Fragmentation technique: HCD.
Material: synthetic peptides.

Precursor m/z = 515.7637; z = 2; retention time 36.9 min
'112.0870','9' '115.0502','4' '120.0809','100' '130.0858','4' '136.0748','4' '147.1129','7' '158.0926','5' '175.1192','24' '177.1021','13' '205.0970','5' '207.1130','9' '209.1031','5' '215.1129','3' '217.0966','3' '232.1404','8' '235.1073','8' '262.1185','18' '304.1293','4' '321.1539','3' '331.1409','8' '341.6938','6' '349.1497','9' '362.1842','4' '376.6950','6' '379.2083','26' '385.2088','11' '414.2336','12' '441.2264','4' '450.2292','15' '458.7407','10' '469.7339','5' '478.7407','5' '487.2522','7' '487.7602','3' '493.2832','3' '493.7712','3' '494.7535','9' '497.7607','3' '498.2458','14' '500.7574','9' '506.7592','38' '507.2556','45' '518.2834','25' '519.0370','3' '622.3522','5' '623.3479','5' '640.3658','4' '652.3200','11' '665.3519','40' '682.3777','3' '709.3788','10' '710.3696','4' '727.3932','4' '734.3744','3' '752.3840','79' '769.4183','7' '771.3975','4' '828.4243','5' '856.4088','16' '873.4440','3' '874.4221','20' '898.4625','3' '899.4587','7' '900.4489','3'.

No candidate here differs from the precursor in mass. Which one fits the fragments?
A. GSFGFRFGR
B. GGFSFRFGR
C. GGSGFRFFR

Answer: B (GGFSFRFGR).

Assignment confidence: confident
Fragment assignments: 112.09: imm. R-17 | 115.05: b_2 | 120.08: imm. F | 158.09: y_1-17 | 175.12: y_1 | 177.10: internal GF-28 | 205.10: internal GF | 207.11: internal FS-28 | 215.11: y_2-17 | 217.10: internal FS-18 | 232.14: y_2 | 235.11: internal FS | 262.12: b_3 | 321.15: a_4 | 331.14: b_4-18 | 341.69: y_5^2+ | 349.15: b_4 | 362.18: y_3-17 | 376.70: y_6-17^2+ | 379.21: y_3 | 385.21: y_6^2+ | 450.23: y_7-17^2+ | 458.74: y_7^2+ | 478.74: y_8-17^2+ | 487.25: y_8^2+ | 506.76: precursor-18^2+ | 507.26: precursor-17^2+ | 518.28: y_4-17 | 652.32: b_6 | 665.35: y_5-17 | 682.38: y_5 | 752.38: y_6-17 | 856.41: b_8 | 898.46: y_7-18 | 899.46: y_7-17